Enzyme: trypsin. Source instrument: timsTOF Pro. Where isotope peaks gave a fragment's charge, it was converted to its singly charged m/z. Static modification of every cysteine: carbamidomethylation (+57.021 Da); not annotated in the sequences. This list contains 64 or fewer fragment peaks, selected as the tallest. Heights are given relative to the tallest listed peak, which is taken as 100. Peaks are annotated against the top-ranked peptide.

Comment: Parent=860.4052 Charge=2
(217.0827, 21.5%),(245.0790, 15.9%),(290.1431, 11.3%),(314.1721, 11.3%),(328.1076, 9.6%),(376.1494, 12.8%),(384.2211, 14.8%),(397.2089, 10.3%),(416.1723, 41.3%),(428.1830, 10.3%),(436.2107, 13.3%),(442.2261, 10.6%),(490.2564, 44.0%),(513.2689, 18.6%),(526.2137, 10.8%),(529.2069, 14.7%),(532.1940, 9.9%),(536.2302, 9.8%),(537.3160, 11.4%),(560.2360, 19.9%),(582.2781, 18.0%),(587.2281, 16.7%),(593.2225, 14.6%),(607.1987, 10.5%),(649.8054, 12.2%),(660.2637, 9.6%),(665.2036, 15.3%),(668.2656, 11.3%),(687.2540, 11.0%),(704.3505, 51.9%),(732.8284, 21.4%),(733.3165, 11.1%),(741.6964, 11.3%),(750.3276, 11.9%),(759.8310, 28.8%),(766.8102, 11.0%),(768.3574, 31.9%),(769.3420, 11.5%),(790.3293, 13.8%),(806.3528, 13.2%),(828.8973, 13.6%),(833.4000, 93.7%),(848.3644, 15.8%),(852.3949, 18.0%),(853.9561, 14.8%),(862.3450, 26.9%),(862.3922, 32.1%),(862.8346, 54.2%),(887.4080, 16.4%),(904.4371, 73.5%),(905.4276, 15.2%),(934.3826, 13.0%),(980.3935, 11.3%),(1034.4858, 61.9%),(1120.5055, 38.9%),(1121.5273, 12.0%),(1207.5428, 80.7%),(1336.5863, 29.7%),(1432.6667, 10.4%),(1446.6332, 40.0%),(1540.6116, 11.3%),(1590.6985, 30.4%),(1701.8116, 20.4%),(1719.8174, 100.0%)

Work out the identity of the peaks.
| m/z | ion |
|---|---|
| 290.1431 | y2 +DR |
| 490.2564 | y4 +TV |
| 704.3505 | y6 +DV |
| 833.4000 | y7 +E |
| 904.4371 | y8 +A |
| 1120.5055 | y10 +SE |
| 1207.5428 | y11 +S |
| 1336.5863 | y12 +E |
| 732.8284 | y13 2+ +Q |
| 768.3574 | y14 2+ +A |
| 384.2211 | b4 |
| 513.2689 | b5 +E |
| 887.4080 | b9 |
| 1446.6332 | y13-H2O |
| 759.8310 | y14-NH3 2+ |
| 582.2781 | b6-H2O |
| 217.0827 | int. ES |
| 245.0790 | int. ED |

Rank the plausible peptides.
1) LAAQESSEAEDVTVDR, 0.99

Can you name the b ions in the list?
b4, b5 and b9.

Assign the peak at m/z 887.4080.
The ion observed at m/z 887.4080 is b9. It represents the first 9 residues (LAAQESSEA), charge 1+.

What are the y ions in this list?
y2, y4, y6, y7, y8, y10, y11, y12, y13 and y14.